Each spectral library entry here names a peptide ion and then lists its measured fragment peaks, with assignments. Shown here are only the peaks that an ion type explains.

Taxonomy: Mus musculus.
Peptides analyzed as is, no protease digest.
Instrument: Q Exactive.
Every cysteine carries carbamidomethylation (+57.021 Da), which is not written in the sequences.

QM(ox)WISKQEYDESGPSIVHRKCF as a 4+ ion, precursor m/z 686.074
1) 101.070  9 "a1"
2) 102.055  8 "imm. E"
3) 110.072  7 "imm. H"
4) 120.081  7 "imm. F"
5) 136.076  33 "imm. Y"
6) 159.092  28 "imm. W"
7) 212.103  4 "b2-CH4SO"
8) 216.135  12 "internal SK"
9) 245.076  4 "internal DE"
10) 259.074  14 "b2-NH3"
11) 276.102  10 "b2"
12) 326.117  6 "y2"
13) 445.154  25 "b3-NH3"
14) 473.235  5 "internal SKQE"
15) 557.253  6 "b4-H2O"
16) 558.240  8 "b4-NH3"
17) 610.314  12 "y4"
18) 747.371  40 "y5"
19) 772.386  10 "b6-H2O"
20) 846.441  34 "y6"
21) 901.428  5 "b7-NH3"
22) 903.425  7 "y15-H2O++"
23) 959.530  6 "y7"
24) 1030.462  11 "b8-NH3"
25) 1046.563  4 "y8"
26) 1143.603  27 "y9"
27) 1200.624  33 "y10"
28) 1287.671  49 "y11"
29) 1398.697  18 "y12-H2O"
30) 1416.705  47 "y12"
31) 1531.732  87 "y13"
32) 1694.799  67 "y14"
33) 1823.842  44 "y15"
34) 1934.877  31 "y16-NH3"
35) 1951.893  27 "y16"
36) 2079.993  13 "y17"
37) 2167.021  100 "y18"
38) 2280.105  40 "y19"
39) 2449.176  20 "y20-NH3"
40) 2466.185  68 "y20"
41) 2613.228  9 "y21"
Assignment confidence: very strong

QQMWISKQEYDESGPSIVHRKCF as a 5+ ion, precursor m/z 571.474
1) 101.069  4 "a1"
2) 102.055  11 "imm. E"
3) 104.053  3 "imm. M"
4) 110.071  3 "imm. H"
5) 120.080  10 "imm. F"
6) 136.075  22 "imm. Y"
7) 159.091  9 "imm. W"
8) 185.092  3 "internal PS"
9) 216.133  3 "internal SK"
10) 239.113  3 "b2-H2O"
11) 240.097  6 "b2-NH3"
12) 245.076  4 "internal DE"
13) 257.123  5 "b2"
14) 279.096  2 "internal YD"
15) 318.126  3 "internal MW"
16) 326.116  3 "y2"
17) 370.152  2 "b3-H2O"
18) 371.136  6 "b3-NH3"
19) 388.163  4 "b3"
20) 473.235  3 "internal SKQE"
21) 556.229  4 "b4-H2O"
22) 557.213  9 "b4-NH3"
23) 574.240  7 "b4"
24) 610.311  5 "y4"
25) 659.331  4 "a5"
26) 669.311  3 "b5-H2O"
27) 670.304  4 "b5-NH3"
28) 687.321  4 "b5"
29) 710.318  9 "b11-H2O++"
30) 710.805  3 "b11-NH3++"
31) 747.369  15 "y5"
32) 846.438  20 "y6"
33) 1046.550  19 "y8"
34) 1143.605  100 "y9"
35) 1159.542  5 "b9"
36) 1200.619  55 "y10"
37) 1269.635  4 "y11-H2O"
38) 1287.656  63 "y11"
39) 1398.683  17 "y12-H2O"
40) 1416.699  15 "y12"
41) 1437.631  6 "b11"
42) 1513.701  7 "y13-H2O"
43) 1531.725  15 "y13"
Assignment confidence: very strong